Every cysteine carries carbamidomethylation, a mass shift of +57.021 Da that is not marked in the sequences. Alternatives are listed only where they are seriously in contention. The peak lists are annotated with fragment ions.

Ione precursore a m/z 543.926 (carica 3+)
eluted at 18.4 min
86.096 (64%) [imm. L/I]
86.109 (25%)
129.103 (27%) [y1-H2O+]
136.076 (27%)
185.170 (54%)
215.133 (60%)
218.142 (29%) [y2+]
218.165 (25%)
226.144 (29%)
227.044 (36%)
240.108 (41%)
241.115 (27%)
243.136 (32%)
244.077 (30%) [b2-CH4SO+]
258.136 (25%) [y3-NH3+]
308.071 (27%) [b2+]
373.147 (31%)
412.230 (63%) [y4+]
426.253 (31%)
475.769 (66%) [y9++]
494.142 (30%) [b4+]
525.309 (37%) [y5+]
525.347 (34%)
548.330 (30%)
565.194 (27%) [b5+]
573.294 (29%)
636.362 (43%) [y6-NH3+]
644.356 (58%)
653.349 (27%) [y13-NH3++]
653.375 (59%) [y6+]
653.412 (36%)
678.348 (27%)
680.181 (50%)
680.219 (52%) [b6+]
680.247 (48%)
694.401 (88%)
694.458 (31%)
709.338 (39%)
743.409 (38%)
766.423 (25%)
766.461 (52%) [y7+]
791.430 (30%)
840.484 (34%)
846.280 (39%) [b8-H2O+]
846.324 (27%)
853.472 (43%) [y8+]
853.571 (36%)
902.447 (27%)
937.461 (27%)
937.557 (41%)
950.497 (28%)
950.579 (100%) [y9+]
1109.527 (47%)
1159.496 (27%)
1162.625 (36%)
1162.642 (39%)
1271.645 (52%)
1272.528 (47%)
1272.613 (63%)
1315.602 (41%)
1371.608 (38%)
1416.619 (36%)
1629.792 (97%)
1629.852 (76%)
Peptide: CM(ox)GEADPSIQLHGAK
P(correct): 99%
Competing matches: none
PTMs: oxidation on M2
Theoretical neutral mass: 1628.7287 Da
Explained intensity: 32%
Bonds covered: 10 of 14
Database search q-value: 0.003
Order not shown by the fragments: C1-M2, G3-E4, H12-G13, A14-K15

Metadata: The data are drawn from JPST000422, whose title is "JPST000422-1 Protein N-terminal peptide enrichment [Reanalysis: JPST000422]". Digest: trypsin. Instrument of acquisition: Orbitrap Fusion Lumos.